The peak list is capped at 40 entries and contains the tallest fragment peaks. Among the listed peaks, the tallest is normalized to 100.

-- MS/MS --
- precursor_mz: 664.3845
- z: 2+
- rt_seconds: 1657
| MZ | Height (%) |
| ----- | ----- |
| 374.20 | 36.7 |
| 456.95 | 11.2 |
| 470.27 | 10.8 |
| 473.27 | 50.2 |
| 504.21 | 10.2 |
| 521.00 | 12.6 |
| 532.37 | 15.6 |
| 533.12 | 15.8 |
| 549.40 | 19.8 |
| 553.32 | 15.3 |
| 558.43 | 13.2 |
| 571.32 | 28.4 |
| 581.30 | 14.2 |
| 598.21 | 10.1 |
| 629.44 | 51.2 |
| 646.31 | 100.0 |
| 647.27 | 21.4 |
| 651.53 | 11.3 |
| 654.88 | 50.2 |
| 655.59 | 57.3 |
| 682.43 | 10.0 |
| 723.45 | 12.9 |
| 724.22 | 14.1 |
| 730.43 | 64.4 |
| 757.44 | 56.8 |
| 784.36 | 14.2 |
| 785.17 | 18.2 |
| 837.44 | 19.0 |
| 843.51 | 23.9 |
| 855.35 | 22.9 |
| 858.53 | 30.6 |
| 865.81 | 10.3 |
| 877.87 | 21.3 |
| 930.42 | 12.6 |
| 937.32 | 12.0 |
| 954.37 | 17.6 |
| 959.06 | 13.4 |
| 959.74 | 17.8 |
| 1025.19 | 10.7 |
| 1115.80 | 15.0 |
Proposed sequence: LVANSLTGVVAQR [very likely, 90%]
PTMs: none
Molecular formula: C57H102N18O18
Intensity explained: 40%
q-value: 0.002
Peptide ends: one end was not made by the enzyme
Stretches of unproven order: L1-V2, A3-N4, G8-V9, A11-R13
Explained peaks: 730.43 = y7, 655.59 = precursor-18^2+, 629.44 = y6, 473.27 = y4, 374.20 = y3, 843.51 = y8, 855.35 = b9, 837.44 = b9-18, 581.30 = b6-17, 558.43 = y11^2+, 930.42 = y9, 598.21 = b6, 682.43 = b7-17

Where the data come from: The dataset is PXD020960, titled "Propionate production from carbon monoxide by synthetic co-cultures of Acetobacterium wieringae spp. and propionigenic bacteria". The study covers Acetobacterium wieringae and Anaerotignum neopropionicum DSM 3847. Sample details: strain: Acetobacterium wieringae strain JM + Anaerotignum neopropionicum DSM 3847; material: cell pellet; treatment: carbon monoxide with 20 mM acetate; medium: basal medium with 1 mM formate, 0.1 g/L yeast extract, 20 mM acetate, CO/N2/CO2 (50:30:20) headspace; time: day 15; extract: SDS lysate, in-gel trypsin digest; fraction: gel slice 2. The sample was digested using trypsin. Acquisition details: instrument LTQ Orbitrap, fragmentation CID. Fragment masses are of low resolution, good to about 0.5 m/z.